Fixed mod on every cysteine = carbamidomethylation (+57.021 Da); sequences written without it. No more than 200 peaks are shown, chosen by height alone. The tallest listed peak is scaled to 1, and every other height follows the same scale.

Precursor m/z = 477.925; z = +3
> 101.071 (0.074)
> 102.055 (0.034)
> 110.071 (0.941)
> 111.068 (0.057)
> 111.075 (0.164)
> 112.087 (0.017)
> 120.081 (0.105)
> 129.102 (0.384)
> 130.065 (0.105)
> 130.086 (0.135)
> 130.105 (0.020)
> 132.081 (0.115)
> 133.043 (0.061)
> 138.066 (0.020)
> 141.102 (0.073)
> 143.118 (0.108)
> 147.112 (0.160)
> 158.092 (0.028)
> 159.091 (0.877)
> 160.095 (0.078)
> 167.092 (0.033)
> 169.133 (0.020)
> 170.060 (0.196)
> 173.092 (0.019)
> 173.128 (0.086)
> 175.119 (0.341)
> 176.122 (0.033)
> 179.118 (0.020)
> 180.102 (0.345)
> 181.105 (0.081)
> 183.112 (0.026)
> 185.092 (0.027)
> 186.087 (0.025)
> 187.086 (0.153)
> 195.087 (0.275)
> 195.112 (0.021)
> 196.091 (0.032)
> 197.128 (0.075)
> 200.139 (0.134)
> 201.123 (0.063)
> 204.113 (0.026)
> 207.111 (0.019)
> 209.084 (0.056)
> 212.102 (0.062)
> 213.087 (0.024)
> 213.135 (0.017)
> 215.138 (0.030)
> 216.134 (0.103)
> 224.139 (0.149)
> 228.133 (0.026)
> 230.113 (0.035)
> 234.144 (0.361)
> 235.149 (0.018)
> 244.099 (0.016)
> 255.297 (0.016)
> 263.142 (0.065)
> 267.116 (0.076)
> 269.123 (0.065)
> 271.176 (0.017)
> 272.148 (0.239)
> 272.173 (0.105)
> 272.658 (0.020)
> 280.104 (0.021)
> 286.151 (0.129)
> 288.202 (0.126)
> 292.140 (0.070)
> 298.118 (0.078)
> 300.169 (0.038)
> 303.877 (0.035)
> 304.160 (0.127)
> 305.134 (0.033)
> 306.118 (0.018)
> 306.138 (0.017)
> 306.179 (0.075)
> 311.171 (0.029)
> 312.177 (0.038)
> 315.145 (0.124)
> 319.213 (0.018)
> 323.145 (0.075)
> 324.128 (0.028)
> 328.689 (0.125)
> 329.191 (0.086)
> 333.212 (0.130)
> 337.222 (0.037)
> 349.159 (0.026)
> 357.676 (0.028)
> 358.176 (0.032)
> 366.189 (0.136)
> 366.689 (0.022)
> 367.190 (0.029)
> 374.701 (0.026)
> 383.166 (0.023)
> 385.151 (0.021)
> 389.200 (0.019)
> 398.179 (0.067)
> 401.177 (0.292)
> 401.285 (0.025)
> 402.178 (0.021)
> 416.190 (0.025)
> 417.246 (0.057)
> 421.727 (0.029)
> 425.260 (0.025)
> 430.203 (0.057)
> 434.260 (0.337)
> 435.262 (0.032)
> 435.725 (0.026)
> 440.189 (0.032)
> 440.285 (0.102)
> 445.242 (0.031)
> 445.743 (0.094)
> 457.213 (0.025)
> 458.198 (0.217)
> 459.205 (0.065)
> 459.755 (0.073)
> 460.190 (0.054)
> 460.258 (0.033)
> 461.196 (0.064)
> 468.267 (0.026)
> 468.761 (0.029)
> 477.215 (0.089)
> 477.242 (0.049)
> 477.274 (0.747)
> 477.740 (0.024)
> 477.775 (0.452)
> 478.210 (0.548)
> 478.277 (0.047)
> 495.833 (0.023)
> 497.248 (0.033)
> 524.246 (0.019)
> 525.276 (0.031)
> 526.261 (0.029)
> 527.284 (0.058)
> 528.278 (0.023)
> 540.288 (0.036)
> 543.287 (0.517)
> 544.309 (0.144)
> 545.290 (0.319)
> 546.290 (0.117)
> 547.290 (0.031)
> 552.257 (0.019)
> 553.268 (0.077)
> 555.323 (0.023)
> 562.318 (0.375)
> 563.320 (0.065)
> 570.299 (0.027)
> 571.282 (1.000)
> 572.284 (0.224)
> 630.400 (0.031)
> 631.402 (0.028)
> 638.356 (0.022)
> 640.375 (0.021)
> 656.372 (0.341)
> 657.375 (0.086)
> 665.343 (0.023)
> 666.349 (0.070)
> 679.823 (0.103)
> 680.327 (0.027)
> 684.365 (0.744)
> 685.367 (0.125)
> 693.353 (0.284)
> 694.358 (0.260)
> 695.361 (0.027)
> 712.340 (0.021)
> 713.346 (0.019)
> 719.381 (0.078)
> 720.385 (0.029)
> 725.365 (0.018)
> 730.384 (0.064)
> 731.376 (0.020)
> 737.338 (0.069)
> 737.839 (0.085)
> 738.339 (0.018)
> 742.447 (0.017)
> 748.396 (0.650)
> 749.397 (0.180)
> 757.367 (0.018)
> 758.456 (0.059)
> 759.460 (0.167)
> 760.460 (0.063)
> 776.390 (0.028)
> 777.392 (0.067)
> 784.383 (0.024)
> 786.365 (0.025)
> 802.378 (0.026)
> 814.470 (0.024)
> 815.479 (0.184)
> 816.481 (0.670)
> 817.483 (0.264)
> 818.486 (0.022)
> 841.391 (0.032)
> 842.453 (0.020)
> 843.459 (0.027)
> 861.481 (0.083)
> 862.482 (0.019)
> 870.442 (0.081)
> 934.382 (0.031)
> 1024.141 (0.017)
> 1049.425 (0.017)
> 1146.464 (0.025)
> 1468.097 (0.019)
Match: ERN(deam)GILWQTVSK, 98%
Formula: C63H102N18O20
Matched intensity: 46%
Bonds covered: 10 of 11
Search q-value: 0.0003
Observed mass: 1430.753 Da
Assigned peaks: imm(Q) = 101.071, a1 = 102.055, imm(R-NH3) = 112.087, y1-H2O = 129.102, y1-NH3 = 130.086, y1-H2O iso1 = 130.105, y1 = 147.112, imm(W) = 159.091, imm(W) iso1 = 160.095, internal TV-CO = 173.128, internal TV-H2O = 183.112, internal TV = 201.123, internal QT-H2O = 212.102, y2-H2O = 216.134, internal QT = 230.113, y2 = 234.144, y2 iso1 = 235.149, b2-NH3 = 269.123, internal LW-CO = 272.173, y5-H2O^2 = 272.658, b2 = 286.151, internal LW = 300.169, internal WQ = 315.145, y3 = 333.212, y6-NH3^2 = 366.189, y6-NH3^2 iso1 = 366.689, y6^2 = 374.701, b3-H2O = 383.166, internal WQT-H2O = 398.179, b3 = 401.177, b3 iso1 = 402.178, internal WQT = 416.190, a4 = 430.203, y4 = 434.260, y4 iso1 = 435.262, b7^2 = 435.725, b4-H2O = 440.189, b4 = 458.198, b4 iso1 = 459.205, a5 = 543.287, y5-H2O = 544.309, y5-NH3 = 545.290, y5-NH3 iso1 = 546.290, y5-NH3 iso2 = 547.290, b5-H2O = 553.268, y5 = 562.318, y5 iso1 = 563.320, b5 = 571.282, b5 iso1 = 572.284, a6 = 656.372, a6 iso1 = 657.375, b6-H2O = 666.349, b6 = 684.365, b6 iso1 = 685.367, y6-H2O = 730.384, y6-NH3 = 731.376, y6 = 748.396, y6 iso1 = 749.397, a7 = 842.453, y7 = 861.481, y7 iso1 = 862.482, b7 = 870.442

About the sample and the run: The sample is from Homo sapiens. Digestion of the proteins employed trypsin. Mass spectrometer Q Exactive, fragmentation HCD.